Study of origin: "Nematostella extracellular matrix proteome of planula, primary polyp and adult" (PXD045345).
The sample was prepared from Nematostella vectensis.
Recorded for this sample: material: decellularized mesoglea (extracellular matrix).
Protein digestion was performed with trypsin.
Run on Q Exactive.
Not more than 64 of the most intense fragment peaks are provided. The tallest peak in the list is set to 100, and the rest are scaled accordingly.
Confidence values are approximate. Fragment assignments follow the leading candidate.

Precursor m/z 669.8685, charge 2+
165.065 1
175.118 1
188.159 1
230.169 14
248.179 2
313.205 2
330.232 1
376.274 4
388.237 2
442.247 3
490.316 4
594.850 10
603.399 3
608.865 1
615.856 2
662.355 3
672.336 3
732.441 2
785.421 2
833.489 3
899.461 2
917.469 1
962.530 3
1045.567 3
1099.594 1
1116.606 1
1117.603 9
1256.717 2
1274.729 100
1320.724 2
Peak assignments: 376.27 [y1 +K[TMT6plex]], 490.32 [y2 +N], 603.40 [y3 +I], 732.44 [y4 +E], 833.49 [y5 +T], 962.53 [y6 +E], 442.25 [b2-CH4SO], 672.34 [b4-CH4SO], 785.42 [b5-CH4SO], 899.46 [b6-CH4SO], 230.17 [intact tag]
Shortlist: {"[TMT6plex]-M[Oxidation]ETEINK[TMT6plex]": "90%"}
Modified residues: a TMT 6/10/11-plex tag on the N-terminus, oxidation on M1 and a TMT 6/10/11-plex tag on K7 | Molecular formula: C51[13C]8H101N11[15N]2O19S | Monoisotopic mass: 1337.7266 Da | Mass error: -3.1 ppm | Cleavages seen: 6 of 6 | Species: Nematostella vectensis | Neutral mass: 1337.722 Da